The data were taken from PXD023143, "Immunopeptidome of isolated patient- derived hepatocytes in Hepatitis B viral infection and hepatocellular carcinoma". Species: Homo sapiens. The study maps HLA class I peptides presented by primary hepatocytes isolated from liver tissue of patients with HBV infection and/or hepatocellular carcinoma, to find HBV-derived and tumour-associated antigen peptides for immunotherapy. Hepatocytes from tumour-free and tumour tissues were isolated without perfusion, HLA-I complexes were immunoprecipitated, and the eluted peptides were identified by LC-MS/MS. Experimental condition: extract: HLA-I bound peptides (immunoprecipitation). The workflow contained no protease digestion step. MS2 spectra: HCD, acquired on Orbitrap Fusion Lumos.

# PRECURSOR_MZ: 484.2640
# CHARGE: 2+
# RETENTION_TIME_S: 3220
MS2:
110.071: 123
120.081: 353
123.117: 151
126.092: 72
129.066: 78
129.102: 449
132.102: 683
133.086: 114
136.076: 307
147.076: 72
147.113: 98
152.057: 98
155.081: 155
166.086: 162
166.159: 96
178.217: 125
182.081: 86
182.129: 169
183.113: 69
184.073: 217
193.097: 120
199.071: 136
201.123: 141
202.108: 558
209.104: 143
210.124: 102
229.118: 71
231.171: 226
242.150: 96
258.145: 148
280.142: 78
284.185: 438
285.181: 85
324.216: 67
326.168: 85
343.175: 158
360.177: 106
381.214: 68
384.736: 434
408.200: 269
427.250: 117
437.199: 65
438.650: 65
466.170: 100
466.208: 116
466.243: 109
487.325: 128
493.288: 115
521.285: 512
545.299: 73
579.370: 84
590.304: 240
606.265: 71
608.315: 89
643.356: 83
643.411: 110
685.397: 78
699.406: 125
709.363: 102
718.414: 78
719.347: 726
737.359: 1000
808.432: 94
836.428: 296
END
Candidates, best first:
1. AHAQLSEVL | firm, 99%
Mods: none
Matched intensity: 41%
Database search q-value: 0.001
Observed mass: 966.513 Da
Peaks accounted for: 110.071 [imm(H)], 132.102 [y1], 209.104 [b2], 231.171 [y2], 280.142 [b3], 360.177 [b7-H2O²⁺], 408.200 [b4], 493.288 [a5], 521.285 [b5], 590.304 [b6-H2O], 608.315 [b6], 709.363 [a7], 719.347 [b7-H2O], 737.359 [b7], 808.432 [a8], 836.428 [b8]